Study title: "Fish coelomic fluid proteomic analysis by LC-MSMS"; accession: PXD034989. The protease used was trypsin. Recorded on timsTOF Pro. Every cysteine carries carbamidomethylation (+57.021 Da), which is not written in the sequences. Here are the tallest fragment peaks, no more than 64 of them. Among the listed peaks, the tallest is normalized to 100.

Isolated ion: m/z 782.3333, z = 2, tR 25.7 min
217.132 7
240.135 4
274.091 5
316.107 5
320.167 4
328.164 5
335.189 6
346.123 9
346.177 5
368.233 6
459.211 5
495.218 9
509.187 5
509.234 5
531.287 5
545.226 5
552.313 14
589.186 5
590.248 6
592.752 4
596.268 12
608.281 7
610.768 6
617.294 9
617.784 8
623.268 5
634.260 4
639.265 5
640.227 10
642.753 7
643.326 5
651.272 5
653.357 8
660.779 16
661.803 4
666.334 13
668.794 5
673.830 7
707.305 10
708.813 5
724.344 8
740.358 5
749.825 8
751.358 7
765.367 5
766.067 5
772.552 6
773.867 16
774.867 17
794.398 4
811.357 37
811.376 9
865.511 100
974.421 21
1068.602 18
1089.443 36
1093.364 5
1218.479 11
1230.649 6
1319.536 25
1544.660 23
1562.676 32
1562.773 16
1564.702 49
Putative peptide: MITEDYSQTCSTK
Probability correct: 99%
Mods: only the fixed ones
Molecular formula: C63H102N16O26S2
Calculated mass: 1562.6593 Da
Precursor mass error: -4.6 ppm
Share of listed intensity explained: 29%
Backbone bonds with an ion: 8 of 12
Precursor neutral mass: 1562.652 Da
Peak identities:
* 811.357 = y(7)
* 1089.443 = y(9)
* 1319.536 = y(11)
* 974.421 = y(8)
* 596.268 = y(5)
* 1218.479 = y(10)
* 707.305 = y(6)-NH3
* 346.123 = internal-TED
* 495.218 = y(4)
* 217.132 = a(2)
* 590.248 = b(5)
* 335.189 = y(3)
* 328.164 = b(3)-H2O
* 651.272 = y(11)-H2O^2+
* 509.187 = internal-TEDY
* 545.226 = y(9)^2+
* 346.177 = b(3)